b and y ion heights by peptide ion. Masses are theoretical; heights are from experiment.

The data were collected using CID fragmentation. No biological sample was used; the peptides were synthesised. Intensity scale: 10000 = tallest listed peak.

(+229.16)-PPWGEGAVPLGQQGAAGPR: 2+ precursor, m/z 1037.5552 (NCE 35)
```text
(400.23; 192) <y4>
(471.27; 192) <y5>
(528.29; 577) <y6>
(610.36; 769) <b3>
(639.85; 192) <y14^2>
(656.35; 385) <y7>
(667.38; 961) <b4>
(784.41; 192) <y8>
(796.42; 2886) <b5>
(825.92; 192) <y17^2>
(841.43; 1346) <y9>
(853.44; 961) <b6>
(924.48; 5386) <b7>
(954.51; 769) <y10>
(1023.55; 5000) <b8>
(1051.56; 10000) <y11>
(1150.63; 1731) <y12>
(1221.67; 577) <y13>
(1233.68; 1346) <b10>
(1278.69; 4614) <y14>
(1290.70; 385) <b11>
(1407.73; 1154) <y15>
(1418.76; 577) <b12>
(1464.76; 1923) <y16>
(1546.82; 577) <b13>
(1650.83; 385) <y17>
(1674.88; 577) <b15>
(1745.92; 577) <b16>
(1747.89; 2886) <y18>
(1802.94; 192) <b17>
(1899.99; 385) <b18>
```

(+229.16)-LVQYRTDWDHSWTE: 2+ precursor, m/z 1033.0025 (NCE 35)
```text
(343.25; 1169) <b1>
(435.19; 260) <y3>
(442.32; 1039) <b2>
(522.22; 260) <y4>
(538.21; 130) <y8^2>
(553.31; 779) <b7^2>
(570.38; 909) <b3>
(588.73; 130) <y9^2>
(646.35; 519) <b8^2>
(659.28; 2986) <y5>
(666.78; 390) <y10^2>
(703.87; 6235) <b9^2>
(733.44; 1299) <b4>
(748.32; 390) <y11^2>
(772.40; 4026) <b10^2>
(774.31; 649) <y6>
(812.34; 649) <y12^2>
(815.91; 2598) <b11^2>
(861.88; 1169) <y13^2>
(889.55; 1428) <b5>
(908.95; 4026) <b12^2>
(959.48; 10000) <b13^2>
(960.38; 8052) <y7>
(990.59; 2078) <b6>
(1075.41; 260) <y8>
(1105.62; 5586) <b7>
(1176.46; 649) <y9>
(1291.70; 909) <b8>
(1332.56; 649) <y10>
(1406.73; 7271) <b9>
(1495.62; 519) <y11>
(1543.79; 649) <b10>
(1623.68; 260) <y12>
(1630.82; 130) <b11>
(1722.75; 390) <y13>
```

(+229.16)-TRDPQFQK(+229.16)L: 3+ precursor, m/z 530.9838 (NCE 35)
```text
(244.16; 1000) <b2^2>
(301.68; 10000) <b3^2>
(331.22; 400) <b1>
(350.20; 200) <b4^2>
(382.75; 100) <y4^2>
(414.23; 900) <b5^2>
(446.78; 100) <y5^2>
(487.32; 3101) <b2>
(489.36; 1899) <y2>
(495.30; 900) <y6^2>
(551.80; 600) <b7^2>
(602.35; 1300) <b3>
(617.42; 1600) <y3>
(630.87; 100) <y8^2>
(699.40; 200) <b4>
(730.42; 200) <b8^2>
(764.49; 1700) <y4>
(827.46; 200) <b5>
(974.53; 100) <b6>
(989.60; 3799) <y6>
```

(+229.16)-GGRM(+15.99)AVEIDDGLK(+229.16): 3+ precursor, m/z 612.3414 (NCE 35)
```text
(376.28; 3333) <y1>
(473.75; 1666) <b7^2>
(546.38; 10000) <y3>
(587.81; 3333) <b9^2>
(645.32; 5000) <b10^2>
(661.41; 5000) <y4>
```

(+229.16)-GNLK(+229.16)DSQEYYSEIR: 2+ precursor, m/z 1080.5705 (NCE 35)
```text
(401.23; 200) <b2>
(504.28; 300) <y4>
(514.32; 400) <b3>
(587.77; 400) <y9^2>
(601.35; 100) <b7^2>
(665.87; 300) <b8^2>
(667.34; 400) <y5>
(747.40; 600) <b9^2>
(823.91; 300) <y11^2>
(828.94; 1100) <b10^2>
(830.40; 2600) <y6>
(871.58; 1200) <b4>
(872.45; 300) <b11^2>
(880.46; 600) <y12^2>
(936.97; 2400) <b12^2>
(959.45; 500) <y7>
(986.60; 10000) <b5>
(993.51; 1801) <b13^2>
(1073.64; 900) <b6>
(1087.51; 300) <y8>
(1174.54; 9902) <y9>
(1201.69; 900) <b7>
(1289.56; 1100) <y10>
(1330.74; 2000) <b8>
(1493.80; 600) <b9>
(1646.82; 600) <y11>
(1656.86; 300) <b10>
(1743.90; 300) <b11>
(1759.91; 200) <y12>
(1872.94; 2000) <b12>
(1873.95; 1100) <y13>
(1986.02; 1200) <b13>
```

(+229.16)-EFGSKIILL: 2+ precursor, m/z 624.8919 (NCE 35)
```text
(245.19; 500) <y2>
(343.74; 2400) <y6^2>
(358.27; 200) <y3>
(359.21; 100) <b1>
(389.72; 200) <b5^2>
(445.79; 7998) <y8^2>
(471.35; 200) <y4>
(502.80; 10000) <b7^2>
(559.34; 7402) <b8^2>
(563.30; 100) <b3>
(686.48; 1400) <y6>
(778.43; 200) <b5>
(890.57; 800) <y8>
(891.51; 600) <b6>
(1004.60; 900) <b7>
```

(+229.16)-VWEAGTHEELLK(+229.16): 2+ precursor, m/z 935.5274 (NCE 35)
```text
(329.24; 3701) <b1>
(376.28; 8101) <y1>
(489.36; 4099) <y2>
(499.30; 1200) <y6^2>
(505.77; 300) <b7^2>
(515.32; 3999) <b2>
(549.82; 100) <y7^2>
(570.29; 600) <b8^2>
(602.44; 4900) <y3>
(613.85; 300) <y9^2>
(634.81; 3999) <b9^2>
(644.36; 10000) <b3>
(678.37; 500) <y10^2>
(691.35; 2700) <b10^2>
(715.40; 6699) <b4>
(731.49; 7402) <y4>
(747.89; 600) <b11^2>
(771.41; 4600) <y11^2>
(772.42; 4299) <b5>
(860.53; 5000) <y5>
(873.47; 5000) <b6>
(997.59; 7598) <y6>
(1010.53; 3101) <b7>
(1098.64; 2800) <y7>
(1139.57; 5098) <b8>
(1155.66; 7798) <y8>
(1226.69; 8701) <y9>
(1268.61; 4399) <b9>
(1355.74; 3601) <y10>
(1381.69; 4600) <b10>
(1494.78; 4500) <b11>
(1541.82; 5601) <y11>
```

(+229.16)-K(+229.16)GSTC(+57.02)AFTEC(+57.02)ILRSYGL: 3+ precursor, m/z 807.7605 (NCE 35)
```text
(294.22; 690) <b1^2>
(322.73; 345) <b2^2>
(352.19; 1034) <y3>
(416.77; 1034) <b4^2>
(491.26; 690) <y8^2>
(496.78; 5173) <b5^2>
(532.30; 7929) <b6^2>
(587.43; 1552) <b1>
(595.32; 3620) <y5>
(605.84; 6721) <b7^2>
(606.31; 4137) <y10^2>
(644.45; 690) <b2>
(656.36; 7412) <b8^2>
(679.84; 1896) <y11^2>
(708.40; 4482) <y6>
(715.36; 1723) <y12^2>
(720.88; 10000) <b9^2>
(731.48; 1896) <b3>
(795.38; 3447) <y13^2>
(800.90; 517) <b10^2>
(821.49; 2586) <y7>
(832.53; 1207) <b4>
(845.90; 690) <y14^2>
(857.44; 4482) <b11^2>
(913.98; 3447) <b12^2>
(917.93; 517) <y16^2>
(981.52; 6035) <y8>
(992.03; 1723) <b13^2>
(992.56; 2586) <b5>
(1035.55; 2931) <b14^2>
(1063.60; 1896) <b6>
(1110.56; 4310) <y9>
(1117.08; 1896) <b15^2>
(1145.59; 1896) <b16^2>
(1210.67; 1034) <b7>
(1211.61; 4655) <y10>
(1311.71; 345) <b8>
(1358.68; 1896) <y11>
(1429.71; 862) <y12>
(1440.76; 517) <b9>
(1589.75; 345) <y13>
(1690.79; 172) <y14>
(1834.85; 345) <y16>
```

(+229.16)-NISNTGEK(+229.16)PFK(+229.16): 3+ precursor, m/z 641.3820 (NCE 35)
```text
(344.21; 1875) <b1>
(376.28; 1406) <y1>
(457.30; 1406) <b2>
(489.33; 7031) <y4^2>
(523.34; 469) <y2>
(544.33; 781) <b3>
(553.85; 781) <y5^2>
(582.36; 1406) <y6^2>
(620.40; 10000) <y3>
(632.89; 1406) <y7^2>
(651.87; 3906) <b8^2>
(658.37; 625) <b4>
(689.91; 938) <y8^2>
(700.40; 312) <b9^2>
(733.42; 3125) <y9^2>
(759.42; 938) <b5>
(773.94; 625) <b10^2>
(789.97; 1719) <y10^2>
(816.44; 469) <b6>
(945.48; 2656) <b7>
(977.65; 312) <y4>
(1106.70; 312) <y5>
```

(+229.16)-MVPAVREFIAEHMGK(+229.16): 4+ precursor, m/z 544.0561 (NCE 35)
```text
(282.67; 200) <y3^2>
(351.20; 800) <y4^2>
(376.28; 500) <y1>
(415.72; 100) <y5^2>
(430.90; 100) <y9^3>
(433.30; 5098) <y2>
(442.27; 200) <b6^2>
(451.24; 100) <y6^2>
(460.28; 200) <b2>
(506.79; 100) <b7^2>
(507.78; 200) <y7^2>
(515.95; 500) <y11^3>
(564.34; 3401) <y3>
(571.98; 400) <y13^3>
(580.33; 500) <b8^2>
(581.32; 1200) <y8^2>
(599.98; 400) <b14^3>
(605.00; 100) <y14^3>
(628.37; 200) <b4>
(636.87; 900) <b9^2>
(645.84; 100) <y9^2>
(672.39; 2300) <b10^2>
(701.40; 200) <y4>
(723.89; 300) <y10^2>
(727.44; 200) <b5>
(736.91; 10000) <b11^2>
(805.44; 1500) <b12^2>
```

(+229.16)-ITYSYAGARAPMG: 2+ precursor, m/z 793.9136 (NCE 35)
```text
(301.66; 294) <y6^2>
(304.13; 883) <y3>
(343.25; 2354) <b1>
(375.17; 294) <y4>
(444.30; 1617) <b2>
(490.73; 147) <y10^2>
(531.27; 588) <y5>
(572.27; 147) <y11^2>
(602.31; 441) <y6>
(607.37; 10000) <b3>
(622.79; 294) <y12^2>
(642.35; 4412) <b10^2>
(659.33; 1765) <y7>
(690.88; 883) <b11^2>
(694.40; 2793) <b4>
(730.37; 3381) <y8>
(756.40; 6030) <b12^2>
(857.46; 1617) <b5>
(893.43; 1912) <y9>
(928.50; 2354) <b6>
(980.46; 3823) <y10>
(985.52; 1177) <b7>
(1056.56; 1471) <b8>
(1143.53; 2793) <y11>
(1212.66; 441) <b9>
(1244.57; 8384) <y12>
(1283.69; 294) <b10>
```

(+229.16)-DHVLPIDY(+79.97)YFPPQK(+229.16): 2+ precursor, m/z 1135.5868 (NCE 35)
```text
(345.20; 1100) <b1>
(376.28; 1801) <y1>
(482.26; 1600) <b2>
(504.33; 400) <y2>
(581.32; 3899) <b3>
(601.39; 1500) <y3>
(694.41; 5498) <b4>
(698.44; 10000) <y4>
(713.34; 300) <b9^2>
(740.36; 200) <y9^2>
(786.87; 100) <b10^2>
(791.46; 400) <b5>
(835.40; 300) <b11^2>
(845.51; 1801) <y5>
(883.92; 300) <b12^2>
(894.96; 300) <y12^2>
(904.55; 1100) <b6>
(947.95; 700) <b13^2>
(963.49; 1899) <y13^2>
(1008.57; 900) <y6>
(1019.57; 4399) <b7>
(1251.60; 3601) <y7>
(1262.60; 300) <b8>
(1366.63; 700) <y8>
(1425.67; 600) <b9>
(1479.71; 1100) <y9>
(1572.73; 3201) <b10>
(1576.77; 4399) <y10>
(1669.79; 100) <b11>
(1689.85; 1300) <y11>
(1894.90; 400) <b13>
(1925.98; 500) <y13>
```

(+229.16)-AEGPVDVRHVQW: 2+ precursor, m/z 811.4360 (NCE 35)
```text
(301.21; 500) <b1>
(430.25; 1500) <b2>
(487.27; 500) <b3>
(527.30; 200) <b8^2>
(569.28; 400) <y4>
(584.32; 200) <b4>
(595.83; 200) <b9^2>
(596.81; 200) <y10^2>
(645.36; 1200) <b10^2>
(661.34; 200) <y11^2>
(683.39; 500) <b5>
(709.39; 3101) <b11^2>
(725.38; 800) <y5>
(798.42; 8501) <b6>
(824.45; 10000) <y6>
(897.49; 300) <b7>
(939.48; 300) <y7>
(1053.59; 400) <b8>
(1135.60; 600) <y9>
(1190.65; 100) <b9>
(1192.62; 1200) <y10>
(1289.72; 200) <b10>
(1321.66; 400) <y11>
```